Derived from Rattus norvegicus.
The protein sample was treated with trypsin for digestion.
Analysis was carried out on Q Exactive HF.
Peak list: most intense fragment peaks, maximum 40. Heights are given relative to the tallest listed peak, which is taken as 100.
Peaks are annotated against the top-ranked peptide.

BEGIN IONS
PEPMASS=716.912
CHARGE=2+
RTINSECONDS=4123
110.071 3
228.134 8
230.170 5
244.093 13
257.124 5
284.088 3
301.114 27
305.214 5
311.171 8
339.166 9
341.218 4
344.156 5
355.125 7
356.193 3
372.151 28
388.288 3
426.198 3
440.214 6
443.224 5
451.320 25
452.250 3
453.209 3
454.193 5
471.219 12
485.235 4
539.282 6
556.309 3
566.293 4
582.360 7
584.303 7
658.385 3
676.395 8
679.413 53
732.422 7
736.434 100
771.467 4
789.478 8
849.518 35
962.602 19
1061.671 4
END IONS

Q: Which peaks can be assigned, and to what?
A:
451.320  y1
582.360  y2
679.413  y3
736.434  y4
849.518  y5
962.602  y6
1061.671  y7
244.093  b2
301.114  b3
372.151  b4
471.219  b5
584.303  b6
284.088  b3-NH3
355.125  b4-NH3
453.209  b5-H2O
454.193  b5-NH3
566.293  b6-H2O
344.156  a4
443.224  a5
556.309  a6
228.134  internal GAV
257.124  internal QGA
341.218  internal GAVL
356.193  internal QGAV
305.214  whole tag

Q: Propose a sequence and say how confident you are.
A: DQGAVLLGPMK(+304.21), 99%

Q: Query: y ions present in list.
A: y1, y2, y3, y4, y5, y6 and y7.

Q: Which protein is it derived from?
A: Microtubule-associated protein 6 (Map6, Q63560), residues 690 to 700.